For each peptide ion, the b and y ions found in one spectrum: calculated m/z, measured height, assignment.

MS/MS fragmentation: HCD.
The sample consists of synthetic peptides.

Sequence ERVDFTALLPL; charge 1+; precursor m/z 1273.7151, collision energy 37
* (229.155 276) [y2]
* (286.151 210) [b2]
* (385.219 64) [b3]
* (500.246 1000) [b4]
* (647.315 74) [b5]
* (819.400 158) [b7]
* (932.484 269) [b8]
* (1045.568 171) [b9]
* (1142.620 79) [b10]
* (1144.672 162) [y10]

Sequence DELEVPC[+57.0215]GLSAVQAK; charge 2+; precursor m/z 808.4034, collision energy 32
* (147.113 26) [y1]
* (218.150 22) [y2]
* (245.077 510) [b2]
* (346.208 40) [y3]
* (358.161 310) [b3]
* (445.277 39) [y4]
* (487.203 336) [b4]
* (515.771 160) [y10++]
* (516.314 43) [y5]
* (565.305 35) [y11++]
* (586.272 69) [b5]
* (603.346 62) [y6]
* (683.325 13) [b6]
* (716.430 16) [y7]
* (773.452 79) [y8]
* (933.482 64) [y9]
* (1030.535 1000) [y10]
* (1129.603 108) [y11]
* (1258.646 35) [y12]

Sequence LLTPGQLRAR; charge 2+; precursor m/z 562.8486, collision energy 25
* (175.119 283) [y1]
* (227.175 441) [b2]
* (246.156 84) [y2]
* (328.223 309) [b3]
* (399.241 1000) [y7++]
* (449.764 816) [y8++]
* (506.307 96) [y9++]
* (797.474 498) [y7]
* (898.522 137) [y8]
* (950.578 132) [b9]

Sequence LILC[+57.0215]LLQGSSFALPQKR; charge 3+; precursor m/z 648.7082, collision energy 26
* (175.119 64) [y1]
* (227.175 602) [b2]
* (340.259 93) [b3]
* (500.290 63) [b4]
* (528.325 130) [y4]
* (545.804 118) [y10++]
* (609.833 117) [y11++]
* (613.374 56) [b5]
* (666.375 254) [y12++]
* (712.446 24) [y6]
* (722.917 267) [y13++]
* (802.932 475) [y14++]
* (859.475 1000) [y15++]
* (916.017 161) [y16++]